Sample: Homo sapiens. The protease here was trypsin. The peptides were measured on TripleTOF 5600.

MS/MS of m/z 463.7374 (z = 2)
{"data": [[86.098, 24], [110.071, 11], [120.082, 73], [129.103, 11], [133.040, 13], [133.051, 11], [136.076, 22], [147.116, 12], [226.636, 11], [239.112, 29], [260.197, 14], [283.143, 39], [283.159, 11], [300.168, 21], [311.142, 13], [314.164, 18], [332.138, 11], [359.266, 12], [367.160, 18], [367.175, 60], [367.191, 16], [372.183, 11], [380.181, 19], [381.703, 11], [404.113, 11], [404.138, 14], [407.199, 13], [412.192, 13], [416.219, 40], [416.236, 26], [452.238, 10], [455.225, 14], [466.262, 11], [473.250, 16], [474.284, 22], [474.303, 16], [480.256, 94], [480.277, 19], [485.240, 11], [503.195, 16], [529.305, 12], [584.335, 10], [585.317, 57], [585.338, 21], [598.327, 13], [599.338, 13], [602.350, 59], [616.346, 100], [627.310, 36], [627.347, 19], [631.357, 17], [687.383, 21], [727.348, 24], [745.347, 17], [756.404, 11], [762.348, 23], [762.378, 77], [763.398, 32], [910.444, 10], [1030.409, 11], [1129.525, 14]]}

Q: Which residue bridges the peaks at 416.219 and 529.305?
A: A residue mass of 113.084, that of leucine or isoleucine (L/I), matches the observed gap of 113.086.

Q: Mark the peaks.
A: 416.219 [y4], 529.305 [y5 +I], 616.346 [y6 +S], 763.398 [y7 +F], 311.142 [b2 +YF], 598.327 [y6-H2O], 283.143 [a2], 455.225 [prec-NH3(2+)], 86.098 [L/I immonium], 120.082 [F immonium], 136.076 [Y immonium]

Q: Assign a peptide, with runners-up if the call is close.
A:
1. YFSIPGSR - firm

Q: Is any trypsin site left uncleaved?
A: Missed sites: 0.

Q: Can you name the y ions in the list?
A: y4, y5, y6 and y7.